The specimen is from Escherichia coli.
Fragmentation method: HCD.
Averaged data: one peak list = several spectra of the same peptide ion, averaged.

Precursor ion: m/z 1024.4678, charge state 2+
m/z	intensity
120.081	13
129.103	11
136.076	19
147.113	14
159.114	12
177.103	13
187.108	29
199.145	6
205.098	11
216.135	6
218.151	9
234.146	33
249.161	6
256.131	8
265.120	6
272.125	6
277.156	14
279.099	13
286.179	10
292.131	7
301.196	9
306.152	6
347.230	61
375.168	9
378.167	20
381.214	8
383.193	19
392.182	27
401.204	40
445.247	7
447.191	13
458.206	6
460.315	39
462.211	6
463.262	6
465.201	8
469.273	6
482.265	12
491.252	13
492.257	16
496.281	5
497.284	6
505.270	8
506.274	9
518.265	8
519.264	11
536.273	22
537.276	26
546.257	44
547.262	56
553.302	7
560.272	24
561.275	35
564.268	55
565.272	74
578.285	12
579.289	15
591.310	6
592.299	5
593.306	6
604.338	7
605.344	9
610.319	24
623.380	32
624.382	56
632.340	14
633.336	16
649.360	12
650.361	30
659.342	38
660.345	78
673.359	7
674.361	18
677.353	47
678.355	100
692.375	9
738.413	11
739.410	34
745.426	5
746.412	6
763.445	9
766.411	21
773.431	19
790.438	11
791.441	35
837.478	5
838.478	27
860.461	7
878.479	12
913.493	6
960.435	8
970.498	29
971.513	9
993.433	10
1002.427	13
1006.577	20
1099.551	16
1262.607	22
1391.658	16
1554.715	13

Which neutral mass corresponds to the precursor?
Computed: 2046.921 Da. Method: (m/z − 1.00728) × 2.

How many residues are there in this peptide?
A total of 19 residues.

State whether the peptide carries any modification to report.
Nope.

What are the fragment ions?
mz,ion
147.113,y1 +K
218.151,y2 +A
381.214,y3 +Y
482.265,y4 +T
553.302,y5 +A
610.319,y6 +G
766.411,y8 +GV
913.493,y9 +F
970.498,y10 +G
1099.551,y11 +E
1262.607,y12 +Y
1391.658,y13 +E
1554.715,y14 +Y
205.098,b2 +GF
292.131,b3 +S
129.103,y1-H2O
536.273,y5-NH3
692.375,y7-NH3
375.168,b4-H2O
177.103,a2
120.081,F immonium
136.076,Y immonium
971.513,y10 M+1

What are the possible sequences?
1. GFSTTYEYEGFGVGATYAK | 0.99

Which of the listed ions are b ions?
b2 and b3.

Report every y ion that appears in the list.
y1, y2, y3, y4, y5, y6, y8, y9, y10, y11, y12, y13 and y14.